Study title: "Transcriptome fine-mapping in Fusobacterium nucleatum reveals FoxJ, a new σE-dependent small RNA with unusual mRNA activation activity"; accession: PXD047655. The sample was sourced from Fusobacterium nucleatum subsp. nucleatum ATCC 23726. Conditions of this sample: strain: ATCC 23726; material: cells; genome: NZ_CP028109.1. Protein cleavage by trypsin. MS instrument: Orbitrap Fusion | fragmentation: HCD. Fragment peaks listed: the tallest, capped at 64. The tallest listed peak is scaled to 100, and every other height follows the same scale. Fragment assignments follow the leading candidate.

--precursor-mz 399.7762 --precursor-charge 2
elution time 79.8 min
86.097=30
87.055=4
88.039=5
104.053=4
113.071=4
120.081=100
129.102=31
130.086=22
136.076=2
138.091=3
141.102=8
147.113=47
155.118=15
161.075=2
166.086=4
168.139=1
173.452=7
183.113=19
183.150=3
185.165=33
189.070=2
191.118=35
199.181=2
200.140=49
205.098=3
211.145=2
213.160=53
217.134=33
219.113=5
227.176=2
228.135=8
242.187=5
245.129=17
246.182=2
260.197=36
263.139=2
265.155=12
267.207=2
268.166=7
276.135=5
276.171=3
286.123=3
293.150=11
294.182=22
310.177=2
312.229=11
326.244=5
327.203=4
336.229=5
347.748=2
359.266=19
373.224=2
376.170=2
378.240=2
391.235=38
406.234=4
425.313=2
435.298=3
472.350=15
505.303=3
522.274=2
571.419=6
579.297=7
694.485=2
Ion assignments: 200.140 = a2 | 147.113 = y1 | 260.197 = y2 | 129.102 = y1-18 | 86.097 = immonium L/I | 130.086 = y1-17 | 359.266 = y3 | 472.350 = y4 | 312.229 = int. VIV | 228.135 = b2 | 571.419 = y5 | 242.187 = y2-18 | 326.244 = int. LVI | 87.055 = a1 | 327.203 = b3 | 310.177 = b3-17 | 425.313 = int. LVIV
Potential peptides:
  NLVIVLK, probability 0.98
Modifications: none
Calculated monoisotopic mass: 797.5375 Da
Share of listed intensity explained: 37%
Bonds covered: 5 of 6
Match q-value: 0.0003
Source protein: OmpA family protein (HMPREF0397_0908, D5RCH3)
Position in protein: 309-315
Species: Fusobacterium nucleatum
Observed mass: 797.538 Da